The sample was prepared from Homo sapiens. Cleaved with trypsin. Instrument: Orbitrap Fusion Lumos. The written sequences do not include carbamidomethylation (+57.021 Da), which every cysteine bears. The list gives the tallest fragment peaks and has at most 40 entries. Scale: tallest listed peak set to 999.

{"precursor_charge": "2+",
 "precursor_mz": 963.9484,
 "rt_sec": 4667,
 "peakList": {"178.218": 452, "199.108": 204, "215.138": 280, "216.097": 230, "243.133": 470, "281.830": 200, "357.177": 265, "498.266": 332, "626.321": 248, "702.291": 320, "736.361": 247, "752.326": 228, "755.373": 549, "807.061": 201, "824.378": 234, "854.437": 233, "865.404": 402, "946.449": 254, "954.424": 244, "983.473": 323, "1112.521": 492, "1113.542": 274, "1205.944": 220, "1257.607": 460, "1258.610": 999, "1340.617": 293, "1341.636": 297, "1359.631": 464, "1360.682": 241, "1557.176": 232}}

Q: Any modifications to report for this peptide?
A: No, none to report.

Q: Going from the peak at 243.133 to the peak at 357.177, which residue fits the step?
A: It works out to 114.044, which fits asparagine (N) (residue mass 114.043).

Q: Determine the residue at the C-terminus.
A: It is threonine (T).

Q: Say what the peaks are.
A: 498.27 [y4], 626.32 [y5], 755.37 [y6], 854.44 [y7], 983.47 [y8], 1112.52 [y9], 1340.62 [y11], 243.13 [b2], 357.18 [b3], 702.29 [b6], 215.14 [a2]

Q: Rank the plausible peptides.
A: LENTEDIEEVEQHIQT - almost certain

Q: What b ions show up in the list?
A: b2, b3 and b6.

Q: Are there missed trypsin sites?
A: Count: 0.

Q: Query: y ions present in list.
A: y4, y5, y6, y7, y8, y9 and y11.

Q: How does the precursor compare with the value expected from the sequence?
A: Calculated m/z 963.9500 implies an error of -1.7 ppm.